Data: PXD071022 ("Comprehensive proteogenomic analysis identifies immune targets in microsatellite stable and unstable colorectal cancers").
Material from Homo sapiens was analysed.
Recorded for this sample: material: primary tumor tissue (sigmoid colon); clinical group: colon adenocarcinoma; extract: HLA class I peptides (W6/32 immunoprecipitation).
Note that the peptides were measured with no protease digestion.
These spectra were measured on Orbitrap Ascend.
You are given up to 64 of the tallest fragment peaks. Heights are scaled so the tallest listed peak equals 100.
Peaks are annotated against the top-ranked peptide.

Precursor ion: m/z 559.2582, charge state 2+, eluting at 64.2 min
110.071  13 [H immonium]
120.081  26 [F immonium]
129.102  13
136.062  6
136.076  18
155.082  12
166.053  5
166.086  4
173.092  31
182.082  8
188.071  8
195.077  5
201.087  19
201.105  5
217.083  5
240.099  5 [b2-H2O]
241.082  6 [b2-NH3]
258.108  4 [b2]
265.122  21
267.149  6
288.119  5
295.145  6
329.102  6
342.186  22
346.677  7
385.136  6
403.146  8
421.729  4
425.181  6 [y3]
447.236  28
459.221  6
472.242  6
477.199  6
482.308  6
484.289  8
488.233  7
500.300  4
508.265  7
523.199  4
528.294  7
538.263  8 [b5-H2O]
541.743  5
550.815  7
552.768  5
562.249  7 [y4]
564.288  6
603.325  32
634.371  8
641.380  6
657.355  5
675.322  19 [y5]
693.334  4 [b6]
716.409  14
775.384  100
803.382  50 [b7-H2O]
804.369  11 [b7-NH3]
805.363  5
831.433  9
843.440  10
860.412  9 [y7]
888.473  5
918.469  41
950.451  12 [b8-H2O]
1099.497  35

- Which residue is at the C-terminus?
  Methionine (M)

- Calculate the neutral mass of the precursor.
  Applying (m/z − 1.00728) × 2 yields 1116.502 Da.

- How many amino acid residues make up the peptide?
  Length: 9 residues.

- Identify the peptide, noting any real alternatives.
  QEANIHQFM
ID confidence: 0.99
Close rivals: none in contention
Probable co-eluting peptide: MPIPGGNQRF (2+, m/z 558.79): y1 166.09, b3 342.19, y4 564.29, y7 775.38, y8 888.47